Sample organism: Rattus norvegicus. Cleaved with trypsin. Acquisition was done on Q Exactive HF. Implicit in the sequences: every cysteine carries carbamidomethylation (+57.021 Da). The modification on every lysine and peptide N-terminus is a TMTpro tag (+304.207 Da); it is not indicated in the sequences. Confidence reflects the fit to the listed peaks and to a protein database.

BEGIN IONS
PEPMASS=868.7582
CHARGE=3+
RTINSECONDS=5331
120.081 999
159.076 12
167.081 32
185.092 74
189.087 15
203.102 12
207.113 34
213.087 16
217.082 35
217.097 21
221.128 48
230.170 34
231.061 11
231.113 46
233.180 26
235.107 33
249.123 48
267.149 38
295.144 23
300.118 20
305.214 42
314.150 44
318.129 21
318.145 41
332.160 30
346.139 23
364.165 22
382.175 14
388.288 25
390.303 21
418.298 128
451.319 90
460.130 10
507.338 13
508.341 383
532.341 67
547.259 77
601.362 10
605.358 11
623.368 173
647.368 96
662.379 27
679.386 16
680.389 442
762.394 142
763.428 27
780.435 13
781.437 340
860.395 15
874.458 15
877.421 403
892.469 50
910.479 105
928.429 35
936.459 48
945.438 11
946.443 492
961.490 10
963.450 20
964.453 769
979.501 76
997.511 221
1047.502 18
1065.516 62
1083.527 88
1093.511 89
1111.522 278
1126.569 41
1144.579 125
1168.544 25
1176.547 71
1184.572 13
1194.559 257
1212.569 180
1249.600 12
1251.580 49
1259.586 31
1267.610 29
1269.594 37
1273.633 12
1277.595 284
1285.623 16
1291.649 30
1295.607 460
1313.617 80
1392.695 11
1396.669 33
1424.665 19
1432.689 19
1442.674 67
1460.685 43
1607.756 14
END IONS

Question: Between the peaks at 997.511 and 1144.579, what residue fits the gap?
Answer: The gap amounts to 147.068; the matching residue is phenylalanine (F) at residue mass 147.068.

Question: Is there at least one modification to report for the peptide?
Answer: Yes, record deamidation on N16.

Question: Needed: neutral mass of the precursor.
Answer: With 1.00728 as the proton mass, (m/z − 1.00728) × 3 = 2603.253 Da.

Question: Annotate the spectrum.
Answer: 120.081 imm F, 159.076 internal-TG, 185.092 internal-TT-H2O, 189.087 internal-SE-CO, 203.102 internal-TT, 207.113 internal-SF-CO, 217.082 internal-SE, 217.097 internal-SF-H2O, 221.128 internal-FT-CO, 231.061 internal-DD, 231.113 internal-FT-H2O, 235.107 internal-SF, 249.123 internal-FT, 267.149 internal-FF-CO, 295.144 internal-FF, 300.118 internal-SET-H2O, 305.214 cleaved tag, 318.129 internal-SET, 364.165 internal-FFS-H2O, 382.175 internal-FFS, 390.303 a1, 418.298 b1, 451.319 y1, 460.130 internal-NDDD, 508.341 y2, 532.341 b2, 605.358 y3-H2O, 623.368 y3, 647.368 b3, 662.379 y4-H2O, 680.389 y4, 762.394 b4, 763.428 y5-H2O, 781.437 y5, 860.395 b5-NH3, 877.421 b5, 892.469 y6-H2O, 910.479 y6, 936.459 a6, 946.443 b6-H2O, 964.453 b6, 979.501 y7-H2O, 997.511 y7, 1083.527 a7, 1093.511 b7-H2O, 1111.522 b7, 1126.569 y8-H2O, 1144.579 y8, 1184.572 a8, 1194.559 b8-H2O, 1212.569 b8, 1273.633 y9-H2O, 1285.623 a9, 1291.649 y9, 1295.607 b9-H2O, 1313.617 b9, 1392.695 y10, 1432.689 a10, 1442.674 b10-H2O, 1460.685 b10, 1607.756 b11

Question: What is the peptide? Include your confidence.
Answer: INDDDSFTTFFSETGN[+0.9840]GK (firm, 99%)

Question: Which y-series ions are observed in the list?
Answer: y1, y2, y3, y4, y5, y6, y7, y8, y9 and y10.

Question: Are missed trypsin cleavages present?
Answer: The peptide contains none.

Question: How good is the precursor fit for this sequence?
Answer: The m/z calculates to 868.7581, so the error is +0.1 ppm.

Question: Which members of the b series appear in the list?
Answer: b1, b2, b3, b4, b5, b6, b7, b8, b9, b10 and b11.